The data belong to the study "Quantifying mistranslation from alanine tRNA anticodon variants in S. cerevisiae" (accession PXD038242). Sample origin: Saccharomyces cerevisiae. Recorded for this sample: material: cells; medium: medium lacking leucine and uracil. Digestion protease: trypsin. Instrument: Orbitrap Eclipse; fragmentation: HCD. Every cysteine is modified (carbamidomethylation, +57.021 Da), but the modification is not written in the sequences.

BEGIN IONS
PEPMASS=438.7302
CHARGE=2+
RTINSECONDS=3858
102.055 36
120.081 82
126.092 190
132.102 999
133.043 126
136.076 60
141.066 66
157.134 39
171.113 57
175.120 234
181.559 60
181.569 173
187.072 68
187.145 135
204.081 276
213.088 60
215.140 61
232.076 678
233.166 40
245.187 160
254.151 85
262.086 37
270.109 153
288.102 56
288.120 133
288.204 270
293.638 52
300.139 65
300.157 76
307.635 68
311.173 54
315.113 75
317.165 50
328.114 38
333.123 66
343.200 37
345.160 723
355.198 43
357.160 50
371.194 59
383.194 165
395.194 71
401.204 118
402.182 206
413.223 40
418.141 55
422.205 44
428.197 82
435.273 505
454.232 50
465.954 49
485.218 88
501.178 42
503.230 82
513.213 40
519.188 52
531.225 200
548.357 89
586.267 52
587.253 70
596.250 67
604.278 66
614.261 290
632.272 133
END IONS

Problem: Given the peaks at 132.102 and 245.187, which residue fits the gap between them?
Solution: With a residue mass of 113.084, leucine or isoleucine (L/I) matches the gap of 113.085.

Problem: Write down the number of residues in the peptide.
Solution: Number of residues: 8.

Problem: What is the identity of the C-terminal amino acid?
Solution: Leucine or isoleucine, written L/I.

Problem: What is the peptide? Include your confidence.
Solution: CALGETLL (confidence 0.98)

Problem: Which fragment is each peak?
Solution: 102.055 immonium E, 132.102 y1, 133.043 a1, 171.113 LG internal, 187.072 GE internal, 187.145 TL-CO internal, 204.081 a2, 215.140 TL internal, 232.076 b2, 245.187 y2, 270.109 GET-H2O internal, 288.120 GET internal, 300.157 LGE internal, 317.165 a3, 345.160 b3, 371.194 ALGE internal, 401.204 LGET internal, 402.182 b4, 503.230 a5, 513.213 b5-H2O, 531.225 b5, 604.278 a6, 614.261 b6-H2O, 632.272 b6

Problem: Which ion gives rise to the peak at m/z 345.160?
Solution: The ion b3 gives the peak at m/z 345.160; it corresponds to the first 3 residues (CAL), charge 1+.

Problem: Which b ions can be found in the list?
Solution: b2, b3, b4, b5 and b6.